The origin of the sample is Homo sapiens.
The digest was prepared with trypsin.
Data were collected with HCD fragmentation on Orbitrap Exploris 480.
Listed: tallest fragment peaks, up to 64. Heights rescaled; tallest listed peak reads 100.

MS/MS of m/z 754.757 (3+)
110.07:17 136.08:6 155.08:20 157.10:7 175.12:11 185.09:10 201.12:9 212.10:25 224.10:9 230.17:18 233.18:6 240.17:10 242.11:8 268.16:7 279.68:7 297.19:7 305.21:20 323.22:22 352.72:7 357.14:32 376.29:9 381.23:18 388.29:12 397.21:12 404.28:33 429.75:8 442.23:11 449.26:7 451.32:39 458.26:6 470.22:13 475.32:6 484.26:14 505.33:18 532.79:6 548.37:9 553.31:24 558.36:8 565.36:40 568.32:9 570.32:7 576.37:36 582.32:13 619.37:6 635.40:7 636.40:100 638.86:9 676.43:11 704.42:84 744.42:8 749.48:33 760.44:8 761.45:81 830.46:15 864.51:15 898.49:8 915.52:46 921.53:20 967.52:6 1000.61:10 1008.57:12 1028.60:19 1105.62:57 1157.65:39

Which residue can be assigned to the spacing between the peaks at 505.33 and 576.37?
Observed 71.04, residue mass 71.04, matched to alanine (A).

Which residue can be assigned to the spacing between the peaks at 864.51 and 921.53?
The spacing comes out at 57.02. That corresponds to glycine (G), residue mass 57.02.

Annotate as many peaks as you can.
451.32 [y1]; 565.36 [y2]; 636.40 [y3]; 749.48 [y4]; 864.51 [y5]; 921.53 [y6]; 1008.57 [y7]; 1105.62 [y8]; 553.31 [y8²⁺]; 404.28 [b1]; 505.33 [b2]; 576.37 [b3]; 704.42 [b4]; 761.45 [b5]; 915.52 [b7]; 1028.60 [b8]; 1157.65 [b9]; 619.37 [y3-NH3]; 558.36 [b3-H2O]; 744.42 [b5-NH3]; 898.49 [b7-NH3]; 376.29 [a1]; 548.37 [a3]; 676.43 [a4]; 1000.61 [a8]; 155.08 [internal GP]; 157.10 [internal PS-CO]; 185.09 [internal PS]; 212.10 [internal GPG]; 224.10 [internal PSG-H2O]; 242.11 [internal PSG]; 268.16 [internal PGL]; 357.14 [internal PSGN[Deamidated]]; 397.21 [internal PGLE]; 470.22 [internal PSGN[Deamidated]I]; 305.21 [cleaved tag]

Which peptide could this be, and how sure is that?
[TMTpro]-VTAQGPGLEPSGN[Deamidated]IANK[TMTpro]
Certainty: 0.99